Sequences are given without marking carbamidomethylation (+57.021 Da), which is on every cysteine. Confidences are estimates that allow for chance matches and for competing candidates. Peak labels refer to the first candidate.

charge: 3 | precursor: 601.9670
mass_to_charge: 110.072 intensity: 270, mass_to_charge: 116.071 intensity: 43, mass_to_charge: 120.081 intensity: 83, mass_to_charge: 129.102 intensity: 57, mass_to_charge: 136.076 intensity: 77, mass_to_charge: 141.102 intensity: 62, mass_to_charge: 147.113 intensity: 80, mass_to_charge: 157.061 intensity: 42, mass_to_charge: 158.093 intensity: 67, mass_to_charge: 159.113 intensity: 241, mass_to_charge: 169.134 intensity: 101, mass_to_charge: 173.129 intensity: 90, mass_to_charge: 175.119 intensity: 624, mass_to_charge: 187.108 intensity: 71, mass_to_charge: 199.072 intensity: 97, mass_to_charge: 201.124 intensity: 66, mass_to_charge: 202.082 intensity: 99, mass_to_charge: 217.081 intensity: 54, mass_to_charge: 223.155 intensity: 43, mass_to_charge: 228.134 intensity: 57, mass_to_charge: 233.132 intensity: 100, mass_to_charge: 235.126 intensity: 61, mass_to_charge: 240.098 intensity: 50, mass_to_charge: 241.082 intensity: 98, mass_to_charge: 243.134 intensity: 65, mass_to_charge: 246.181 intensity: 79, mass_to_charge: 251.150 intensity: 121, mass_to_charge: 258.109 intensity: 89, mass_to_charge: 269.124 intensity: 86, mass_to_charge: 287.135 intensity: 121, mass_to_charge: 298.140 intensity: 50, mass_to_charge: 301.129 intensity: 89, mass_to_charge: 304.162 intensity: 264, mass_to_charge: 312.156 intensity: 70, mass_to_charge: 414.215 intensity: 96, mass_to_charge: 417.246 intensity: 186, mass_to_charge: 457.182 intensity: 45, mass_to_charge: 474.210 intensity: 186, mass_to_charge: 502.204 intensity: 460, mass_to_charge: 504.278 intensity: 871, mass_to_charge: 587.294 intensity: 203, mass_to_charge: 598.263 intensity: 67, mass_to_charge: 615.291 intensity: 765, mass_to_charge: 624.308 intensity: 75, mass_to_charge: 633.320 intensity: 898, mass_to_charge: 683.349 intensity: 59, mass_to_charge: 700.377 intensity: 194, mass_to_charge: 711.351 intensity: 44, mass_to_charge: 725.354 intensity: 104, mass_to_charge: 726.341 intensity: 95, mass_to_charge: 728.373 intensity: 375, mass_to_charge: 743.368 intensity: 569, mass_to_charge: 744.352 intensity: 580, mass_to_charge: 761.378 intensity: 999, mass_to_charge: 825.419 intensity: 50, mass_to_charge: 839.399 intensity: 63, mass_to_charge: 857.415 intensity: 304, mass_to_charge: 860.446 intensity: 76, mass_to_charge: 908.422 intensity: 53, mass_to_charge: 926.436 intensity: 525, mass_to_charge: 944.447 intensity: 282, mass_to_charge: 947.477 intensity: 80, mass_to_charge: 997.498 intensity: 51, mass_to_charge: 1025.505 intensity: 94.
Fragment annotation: 175.119 y1; 304.162 y2; 417.246 y3; 504.278 y4; 633.320 y5; 761.378 y6; 860.446 y7; 947.477 y8; 202.082 b2; 502.204 b4; 615.291 b5; 728.373 b6; 857.415 b7; 944.447 b8; 158.093 y1-NH3; 287.135 y2-NH3; 743.368 y6-H2O; 744.352 y6-NH3; 598.263 b5-NH3; 711.351 b6-NH3; 839.399 b7-H2O; 926.436 b8-H2O; 1025.505 b9-H2O; 474.210 a4; 587.294 a5; 700.377 a6; 159.113 int(SV-CO); 173.129 int(SL-CO); 187.108 int(SV); 199.072 int(ES-H2O); 201.124 int(SL); 217.081 int(ES); 223.155 int(HL-CO); 228.134 int(VQ); 240.098 int(QE-H2O); 243.134 int(LE); 251.150 int(HL); 258.109 int(QE); 301.129 int(YH); 414.215 int(YHL); 110.072 imm(H); 136.076 imm(Y)
Proposed peptide: SNYHLLESVQESLER
ID confidence: 99%
Elemental formula: C77H122N22O28 | Observed mass: 1802.879 Da | Cleavage: one end was not made by the enzyme

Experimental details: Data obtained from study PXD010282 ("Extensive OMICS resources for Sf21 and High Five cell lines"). Organisms in this study: Spodoptera frugiperda and Trichoplusia ni. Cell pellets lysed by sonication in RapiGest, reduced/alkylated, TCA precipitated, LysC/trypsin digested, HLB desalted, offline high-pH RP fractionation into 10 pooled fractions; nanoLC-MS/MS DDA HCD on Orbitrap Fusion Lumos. Sample conditions: strain: Sf21; material: cells; extract: tryptic peptides, high pH reversed-phase prefractionated; method: MaxQuant Andromeda peak list, HCD FTMS. The protease here was trypsin. Fragments with a clear isotope pattern were recalculated as singly charged ions.